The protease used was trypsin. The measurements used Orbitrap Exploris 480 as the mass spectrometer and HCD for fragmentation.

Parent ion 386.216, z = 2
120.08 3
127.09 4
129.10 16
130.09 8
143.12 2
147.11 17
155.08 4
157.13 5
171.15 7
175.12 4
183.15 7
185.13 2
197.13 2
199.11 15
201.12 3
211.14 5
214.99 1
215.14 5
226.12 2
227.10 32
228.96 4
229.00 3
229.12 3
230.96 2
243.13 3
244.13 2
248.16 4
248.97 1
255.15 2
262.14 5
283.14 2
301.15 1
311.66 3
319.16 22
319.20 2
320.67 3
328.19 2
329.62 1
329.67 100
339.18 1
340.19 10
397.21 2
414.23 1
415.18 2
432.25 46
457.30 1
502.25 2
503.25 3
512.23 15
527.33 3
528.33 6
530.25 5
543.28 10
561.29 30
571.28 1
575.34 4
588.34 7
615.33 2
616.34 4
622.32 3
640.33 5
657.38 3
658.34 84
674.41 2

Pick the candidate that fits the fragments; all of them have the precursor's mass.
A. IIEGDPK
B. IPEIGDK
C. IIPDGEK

B
A count of matched b and y ions gives 3 for A, 9 for B and 3 for C.

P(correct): 99%
Fragment assignments:
- y1-18, 129.10
- y1-17, 130.09
- y1, 147.11
- a2, 183.15
- int. PE-28, 199.11
- b2, 211.14
- int. EI-28, 215.14
- int. PE, 227.10
- int. EI, 243.13
- y2-18, 244.13
- y2, 262.14
- y3-18, 301.15
- y3, 319.16
- y6-18^2+, 320.67
- y6^2+, 329.67
- b3, 340.19
- y4-18, 414.23
- int. EIGD, 415.18
- y4, 432.25
- int. PEIGD, 512.23
- y5-18, 543.28
- y5, 561.29
- y6-18, 640.33
- y6, 658.34